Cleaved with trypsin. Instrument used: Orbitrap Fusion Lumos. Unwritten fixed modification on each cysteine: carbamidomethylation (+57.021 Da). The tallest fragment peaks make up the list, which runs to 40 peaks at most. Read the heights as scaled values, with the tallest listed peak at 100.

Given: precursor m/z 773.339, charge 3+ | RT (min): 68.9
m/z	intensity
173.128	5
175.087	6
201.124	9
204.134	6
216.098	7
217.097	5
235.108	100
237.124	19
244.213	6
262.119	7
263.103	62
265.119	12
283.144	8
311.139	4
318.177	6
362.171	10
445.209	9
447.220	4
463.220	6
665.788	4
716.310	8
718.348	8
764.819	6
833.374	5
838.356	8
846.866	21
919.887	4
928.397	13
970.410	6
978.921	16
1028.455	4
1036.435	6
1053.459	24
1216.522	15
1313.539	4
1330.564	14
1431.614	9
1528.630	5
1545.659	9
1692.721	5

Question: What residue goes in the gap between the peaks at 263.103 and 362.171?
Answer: The two peaks differ by 99.068; this matches valine (V), residue mass 99.068.

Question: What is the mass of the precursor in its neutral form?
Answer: Evaluating 3 × (m/z − 1.00728) gives 2316.995 Da.

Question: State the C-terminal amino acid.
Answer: Lysine, written K.

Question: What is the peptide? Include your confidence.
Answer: DFVTYFNTNYGYDRDENGK
Reliability: 0.99

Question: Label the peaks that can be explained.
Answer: 204.134 (y2), 318.177 (y3), 447.220 (y4), 718.348 (y6), 833.374 (y7), 1053.459 (y9), 1216.522 (y10), 1330.564 (y11), 665.788 (y11 2+), 1431.614 (y12), 716.310 (y12 2+), 1545.659 (y13), 1692.721 (y14), 846.866 (y14 2+), 928.397 (y15 2+), 978.921 (y16 2+), 1028.455 (y17 2+), 263.103 (b2), 362.171 (b3), 463.220 (b4), 1036.435 (y9-NH3), 1313.539 (y11-NH3), 1528.630 (y13-NH3), 764.819 (y13-NH3 2+), 838.356 (y14-NH3 2+), 919.887 (y15-NH3 2+), 970.410 (y16-NH3 2+), 445.209 (b4-H2O), 235.108 (a2), 173.128 (VT-CO internal), 201.124 (VT internal), 216.098 (NT internal), 237.124 (TY-CO internal), 262.119 (FN internal), 265.119 (TY internal), 283.144 (YF-CO internal), 311.139 (YF internal)

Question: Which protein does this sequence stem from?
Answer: protein disulfide-isomerase (EHI_071590, C4MB38), residues 261 to 279.